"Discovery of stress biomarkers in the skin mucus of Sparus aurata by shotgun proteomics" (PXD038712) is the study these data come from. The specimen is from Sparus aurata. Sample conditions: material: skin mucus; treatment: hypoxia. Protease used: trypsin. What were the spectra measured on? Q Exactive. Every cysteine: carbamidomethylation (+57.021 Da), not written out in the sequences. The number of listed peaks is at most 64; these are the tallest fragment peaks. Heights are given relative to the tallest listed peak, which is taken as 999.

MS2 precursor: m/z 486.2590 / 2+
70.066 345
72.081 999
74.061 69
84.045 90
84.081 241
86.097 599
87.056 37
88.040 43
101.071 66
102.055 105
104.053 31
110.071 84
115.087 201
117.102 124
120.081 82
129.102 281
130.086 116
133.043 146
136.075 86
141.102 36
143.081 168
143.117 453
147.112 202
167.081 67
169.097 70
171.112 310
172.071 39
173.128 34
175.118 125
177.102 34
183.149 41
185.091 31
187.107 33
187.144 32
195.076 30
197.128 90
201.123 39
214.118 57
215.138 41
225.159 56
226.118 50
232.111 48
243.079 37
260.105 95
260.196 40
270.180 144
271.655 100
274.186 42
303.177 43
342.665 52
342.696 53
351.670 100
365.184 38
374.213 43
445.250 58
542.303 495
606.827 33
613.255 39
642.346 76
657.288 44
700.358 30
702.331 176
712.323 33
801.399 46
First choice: GLVCPAAGAR (prob. 99%)
Modified residues: only the fixed ones
Mass error: +1.7 ppm
Bonds covered: 7 of 9
Peak identities:
70.066 345 imm P
72.081 999 imm V
74.061 69 n/a
84.045 90 n/a
84.081 241 n/a
86.097 599 imm L/I
87.056 37 n/a
88.040 43 n/a
101.071 66 n/a
102.055 105 n/a
104.053 31 n/a
110.071 84 n/a
115.087 201 internal AA-CO
117.102 124 n/a
120.081 82 n/a
129.102 281 n/a
130.086 116 n/a
133.043 146 imm C(cam)
136.075 86 n/a
141.102 36 internal PA-CO
143.081 168 internal AA
143.117 453 a2
147.112 202 n/a
167.081 67 n/a
169.097 70 internal PA
171.112 310 b2
172.071 39 n/a
173.128 34 n/a
175.118 125 y1
177.102 34 n/a
183.149 41 n/a
185.091 31 n/a
187.107 33 n/a
187.144 32 n/a
195.076 30 n/a
197.128 90 n/a
201.123 39 n/a
214.118 57 n/a
215.138 41 n/a
225.159 56 n/a
226.118 50 n/a
232.111 48 internal VC-CO
243.079 37 n/a
260.105 95 internal VC
260.196 40 n/a
270.180 144 b3
271.655 100 y6 2+
274.186 42 n/a
303.177 43 y3
342.665 52 n/a
342.696 53 n/a
351.670 100 y7 2+
365.184 38 n/a
374.213 43 y4
445.250 58 y5
542.303 495 y6
606.827 33 n/a
613.255 39 n/a
642.346 76 n/a
657.288 44 n/a
700.358 30 n/a
702.331 176 y7
712.323 33 n/a
801.399 46 y8